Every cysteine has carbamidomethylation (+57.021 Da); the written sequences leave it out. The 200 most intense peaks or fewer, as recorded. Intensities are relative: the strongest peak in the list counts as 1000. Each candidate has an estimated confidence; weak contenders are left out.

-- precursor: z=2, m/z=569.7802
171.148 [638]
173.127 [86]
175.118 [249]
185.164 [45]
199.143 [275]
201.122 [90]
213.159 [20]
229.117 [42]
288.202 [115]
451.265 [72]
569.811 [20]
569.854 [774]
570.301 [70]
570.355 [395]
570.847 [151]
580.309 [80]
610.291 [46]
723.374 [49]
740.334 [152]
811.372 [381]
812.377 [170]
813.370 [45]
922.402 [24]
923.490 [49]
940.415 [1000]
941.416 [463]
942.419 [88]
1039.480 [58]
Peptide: VVEACEYLR 99%
Modified residues: only the fixed ones
Precursor error: -2.6 ppm
Intensity explained: 69%
Bond coverage: 8 of 8
Precursor neutral mass: 1137.546 Da
Annotated peaks:
* 175.118 = y1
* 288.202 = y2
* 451.265 = y3
* 580.309 = y4
* 740.334 = y5
* 811.372 = y6
* 940.415 = y7
* 1039.480 = y8
* 199.143 = b2
* 922.402 = y7-18
* 171.148 = a2
* 201.122 = int(VE-28)
* 229.117 = int(VE)
* 812.377 = y6 M+1
* 941.416 = y7 M+1
* 942.419 = y7 M+2

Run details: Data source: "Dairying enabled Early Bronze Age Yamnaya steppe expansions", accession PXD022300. The sample: organism: Homo sapiens; material: dental calculus (ancient). Digested with trypsin. Measurements were performed with Q Exactive HF as the instrument.